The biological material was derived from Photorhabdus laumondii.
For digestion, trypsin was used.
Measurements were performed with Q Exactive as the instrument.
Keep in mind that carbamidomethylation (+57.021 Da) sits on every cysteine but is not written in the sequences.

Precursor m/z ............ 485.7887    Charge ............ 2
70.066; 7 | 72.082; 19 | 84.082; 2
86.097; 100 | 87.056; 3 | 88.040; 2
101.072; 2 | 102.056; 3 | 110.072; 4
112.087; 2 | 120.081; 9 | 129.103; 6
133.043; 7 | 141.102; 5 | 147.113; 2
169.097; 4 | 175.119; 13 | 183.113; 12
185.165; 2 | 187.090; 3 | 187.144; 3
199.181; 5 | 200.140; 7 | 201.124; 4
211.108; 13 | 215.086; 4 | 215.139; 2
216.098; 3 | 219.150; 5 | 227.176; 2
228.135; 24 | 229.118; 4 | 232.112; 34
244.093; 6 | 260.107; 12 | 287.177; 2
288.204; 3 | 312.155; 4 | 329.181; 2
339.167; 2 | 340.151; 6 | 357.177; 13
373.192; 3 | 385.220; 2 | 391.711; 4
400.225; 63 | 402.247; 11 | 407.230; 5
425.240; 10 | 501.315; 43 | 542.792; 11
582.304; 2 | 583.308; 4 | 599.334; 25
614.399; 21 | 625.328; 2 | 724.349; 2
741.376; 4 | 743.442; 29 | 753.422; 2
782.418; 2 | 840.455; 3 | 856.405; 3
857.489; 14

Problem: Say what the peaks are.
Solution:
  72.082 Imm-V
  86.097 Imm-L/I
  87.056 Imm-N
  102.056 Imm-E
  112.087 Imm-R-NH3
  175.119 y1
  200.140 a2
  211.108 b2-NH3
  216.098 internal NE-CO
  228.135 b2
  244.093 internal NE
  288.204 y2
  329.181 a3
  339.167 b3-H2O
  340.151 b3-NH3
  357.177 b3
  385.220 y3-NH3
  402.247 y3
  501.315 y4
  614.399 y5
  743.442 y6
  840.455 y7-NH3
  857.489 y7

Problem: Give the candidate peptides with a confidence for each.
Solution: LNEIVNIR, probability 99%

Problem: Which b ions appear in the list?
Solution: b2 and b3.